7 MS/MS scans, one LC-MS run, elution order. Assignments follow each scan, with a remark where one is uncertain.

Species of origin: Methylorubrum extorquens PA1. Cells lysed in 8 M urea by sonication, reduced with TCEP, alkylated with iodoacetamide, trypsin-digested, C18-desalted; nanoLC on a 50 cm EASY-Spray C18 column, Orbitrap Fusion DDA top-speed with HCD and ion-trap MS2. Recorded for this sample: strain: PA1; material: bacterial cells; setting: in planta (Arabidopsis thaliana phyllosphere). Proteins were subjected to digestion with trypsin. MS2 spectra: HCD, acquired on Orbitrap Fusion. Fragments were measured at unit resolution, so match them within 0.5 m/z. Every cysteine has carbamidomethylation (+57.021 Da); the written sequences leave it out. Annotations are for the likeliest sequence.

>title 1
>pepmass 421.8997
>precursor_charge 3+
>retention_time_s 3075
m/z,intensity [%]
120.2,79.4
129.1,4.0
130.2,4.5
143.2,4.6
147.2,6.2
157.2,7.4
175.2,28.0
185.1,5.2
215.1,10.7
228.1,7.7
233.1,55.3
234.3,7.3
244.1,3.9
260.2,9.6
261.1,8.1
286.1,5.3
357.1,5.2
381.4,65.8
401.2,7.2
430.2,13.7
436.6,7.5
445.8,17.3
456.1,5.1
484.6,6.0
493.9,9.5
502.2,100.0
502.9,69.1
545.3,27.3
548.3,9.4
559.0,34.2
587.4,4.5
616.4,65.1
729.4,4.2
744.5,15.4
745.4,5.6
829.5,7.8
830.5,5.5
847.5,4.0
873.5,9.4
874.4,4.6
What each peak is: {"y1 +R": 175.2, "y3 +PE": 401.2, "y4 +F": 548.3, "y6 2+ +GR": 381.4, "y7 2+ +E": 445.8, "y8 2+ +L": 502.2, "y9 2+ +I": 559.0, "b9 2+": 545.3, "y1-H2O": 157.2, "y2-H2O": 286.1, "a2": 233.1, "immonium F": 120.2}
Possible peptides:
1. FILEGRFPER	0.99
Precursor error: +0.1 ppm
Explained intensity: 58%
Protein match: Large ribosomal subunit protein uL13 (rplM, A9W605)
Observed mass: 1262.677 Da

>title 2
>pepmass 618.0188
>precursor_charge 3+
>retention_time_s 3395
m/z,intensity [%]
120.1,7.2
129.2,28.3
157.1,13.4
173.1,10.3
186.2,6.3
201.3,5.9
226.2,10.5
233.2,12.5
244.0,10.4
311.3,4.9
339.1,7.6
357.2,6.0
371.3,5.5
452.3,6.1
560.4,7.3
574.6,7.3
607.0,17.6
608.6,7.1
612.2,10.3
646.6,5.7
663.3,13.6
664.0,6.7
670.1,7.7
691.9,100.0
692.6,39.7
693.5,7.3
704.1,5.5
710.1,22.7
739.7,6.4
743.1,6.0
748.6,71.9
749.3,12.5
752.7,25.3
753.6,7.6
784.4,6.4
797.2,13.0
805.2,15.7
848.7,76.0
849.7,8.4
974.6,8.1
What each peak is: {"y6": 710.1, "y11 2+": 607.0, "y12 2+ +I": 663.3, "y13 2+ +G": 691.9, "y14 2+ +L": 748.6, "y15 2+ +L": 805.2, "y16 2+ +S": 848.7, "b2 +GV": 157.1, "b3 +S": 244.0, "b4 +L": 357.2, "b3-H2O": 226.2, "b4-H2O": 339.1, "b5-H2O": 452.3, "a2": 129.2, "parent-H2O 3+": 612.2}
Possible peptides:
1. GVSLLGINSVTTPQGPRR	0.90
Precursor error: +1.0 ppm
Explained intensity: 63%
Protein match: Oxidoreductase (BK022_12400, A0A1S1P542)
Observed mass: 1851.035 Da

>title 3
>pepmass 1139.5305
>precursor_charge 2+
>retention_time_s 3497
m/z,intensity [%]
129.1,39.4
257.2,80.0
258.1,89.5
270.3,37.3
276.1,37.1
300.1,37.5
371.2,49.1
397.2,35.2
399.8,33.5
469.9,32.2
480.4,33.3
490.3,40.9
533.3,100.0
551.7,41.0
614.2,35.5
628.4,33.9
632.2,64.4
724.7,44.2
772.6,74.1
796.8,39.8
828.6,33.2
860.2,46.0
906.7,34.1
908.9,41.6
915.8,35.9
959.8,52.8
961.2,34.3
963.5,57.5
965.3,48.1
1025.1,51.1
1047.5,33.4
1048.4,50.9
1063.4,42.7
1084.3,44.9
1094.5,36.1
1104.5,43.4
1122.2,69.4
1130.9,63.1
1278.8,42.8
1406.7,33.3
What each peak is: {"y9": 1063.4, "y16 2+": 908.9, "b5": 533.3, "b6 +V": 632.2, "y1-H2O": 129.1, "y2-H2O": 257.2, "b6-H2O": 614.2, "parent-H2O 2+": 1130.9}
Possible peptides:
1. DDCAAVLQQTLDEEKATDQK	0.60
Observed mass: 2277.046 Da

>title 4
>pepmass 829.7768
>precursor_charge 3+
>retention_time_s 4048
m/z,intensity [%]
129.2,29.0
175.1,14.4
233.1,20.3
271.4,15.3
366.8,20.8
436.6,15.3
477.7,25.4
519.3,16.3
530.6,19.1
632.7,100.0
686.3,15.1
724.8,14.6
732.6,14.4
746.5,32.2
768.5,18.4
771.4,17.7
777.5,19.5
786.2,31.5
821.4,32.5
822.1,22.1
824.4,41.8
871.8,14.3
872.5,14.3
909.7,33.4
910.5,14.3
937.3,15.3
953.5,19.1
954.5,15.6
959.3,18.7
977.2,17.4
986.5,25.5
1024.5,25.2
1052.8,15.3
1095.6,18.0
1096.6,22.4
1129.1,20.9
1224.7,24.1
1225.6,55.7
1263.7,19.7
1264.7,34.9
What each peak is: {"y1 +R": 175.1, "y4 +LIE": 530.6, "y6 +SE": 746.5, "y7 +Y": 909.7, "y8 2+ +K": 519.3, "y10 +PE": 1263.7, "y10 2+": 632.7, "y12 2+ +AE": 732.6, "y16 2+": 959.3, "b9": 953.5, "b9 2+": 477.7, "b10 +A": 1024.5, "b11 +A": 1095.6, "b12 +E": 1224.7, "b16 2+": 871.8, "y7 isotope": 910.5}
Possible peptides:
1. AALEADRLIAAEPEKYSELIER	0.99
Precursor error: +2.8 ppm
Explained intensity: 43%
Observed mass: 2486.309 Da

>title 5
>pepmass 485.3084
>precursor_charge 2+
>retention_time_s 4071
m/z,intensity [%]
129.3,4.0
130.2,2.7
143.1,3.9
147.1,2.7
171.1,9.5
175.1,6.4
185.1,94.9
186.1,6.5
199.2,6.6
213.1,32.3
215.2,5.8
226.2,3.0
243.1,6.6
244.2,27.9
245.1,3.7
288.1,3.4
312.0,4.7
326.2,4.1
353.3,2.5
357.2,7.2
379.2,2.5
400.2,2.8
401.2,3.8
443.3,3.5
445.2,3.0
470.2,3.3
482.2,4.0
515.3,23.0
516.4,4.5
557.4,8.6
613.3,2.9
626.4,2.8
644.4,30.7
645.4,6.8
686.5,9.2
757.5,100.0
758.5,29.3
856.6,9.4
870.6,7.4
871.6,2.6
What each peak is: {"y1 +R": 175.1, "y2 +L": 288.1, "y3 +L": 401.2, "y4 +N": 515.3, "y5 +E": 644.4, "y6 +L": 757.5, "y6 2+": 379.2, "y7 +I": 870.6, "b2 +VI": 213.1, "b3 +L": 326.2, "y5-H2O": 626.4, "a2": 185.1, "y4 isotope": 516.4, "y5 isotope": 645.4, "y6 isotope": 758.5, "y7 isotope": 871.6}
Possible peptides:
1. VILENLLR	0.99
Precursor error: +0.4 ppm
Explained intensity: 71%
Observed mass: 968.602 Da

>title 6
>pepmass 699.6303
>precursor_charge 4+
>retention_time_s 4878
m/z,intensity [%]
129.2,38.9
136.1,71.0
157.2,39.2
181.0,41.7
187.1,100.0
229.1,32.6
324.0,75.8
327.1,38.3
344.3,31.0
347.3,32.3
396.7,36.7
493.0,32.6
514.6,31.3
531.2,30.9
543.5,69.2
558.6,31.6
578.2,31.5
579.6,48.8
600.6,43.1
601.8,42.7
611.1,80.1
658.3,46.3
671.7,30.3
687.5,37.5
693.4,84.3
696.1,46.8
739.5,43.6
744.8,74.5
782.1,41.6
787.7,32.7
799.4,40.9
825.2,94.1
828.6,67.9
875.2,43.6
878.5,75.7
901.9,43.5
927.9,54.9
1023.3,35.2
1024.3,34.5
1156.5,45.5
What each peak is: {"y2 +PA": 187.1, "y7": 693.4, "y18 2+": 901.9, "b2 +YC": 324.0, "b6": 782.1, "b21 2+": 1156.5, "immonium Y": 136.1}
Possible peptides:
1. YCIQCGLVKPTALVEIASVAHIGKPA	0.90
Precursor error: +1.7 ppm
Explained intensity: 24%
Protein match: 3-aminoacrylate deaminase RutC (rutC, A9W3H9)
Observed mass: 2794.492 Da

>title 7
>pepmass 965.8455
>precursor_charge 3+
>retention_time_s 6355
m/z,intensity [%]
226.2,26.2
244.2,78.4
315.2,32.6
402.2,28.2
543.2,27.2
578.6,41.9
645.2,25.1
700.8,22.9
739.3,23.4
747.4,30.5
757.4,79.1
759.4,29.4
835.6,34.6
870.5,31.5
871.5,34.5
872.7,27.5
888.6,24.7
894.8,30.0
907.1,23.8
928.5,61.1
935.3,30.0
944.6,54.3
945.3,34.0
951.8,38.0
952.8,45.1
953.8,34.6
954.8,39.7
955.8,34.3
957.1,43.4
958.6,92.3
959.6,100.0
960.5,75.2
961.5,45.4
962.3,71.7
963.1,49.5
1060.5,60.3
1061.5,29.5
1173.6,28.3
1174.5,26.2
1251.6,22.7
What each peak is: {"y2 +PK": 244.2, "y3 +A": 315.2, "y4 +S": 402.2, "y7 +DLE": 759.4, "y8 +E": 888.6, "y9 +A": 959.6, "y10 +T": 1060.5, "y11 +L": 1173.6, "y20 2+": 957.1, "b6": 543.2, "b8 +DV": 757.4, "b9 +I": 870.5, "y2-H2O": 226.2, "y8-NH3": 871.5, "b8-H2O": 739.3, "y9 isotope": 960.5, "y10 isotope": 1061.5, "y11 isotope": 1174.5}
Possible peptides:
1. AAITDADVILSAGPAGVSILTAEDLESAPK	0.90
Precursor error: +0.8 ppm
Explained intensity: 47%
Observed mass: 2894.515 Da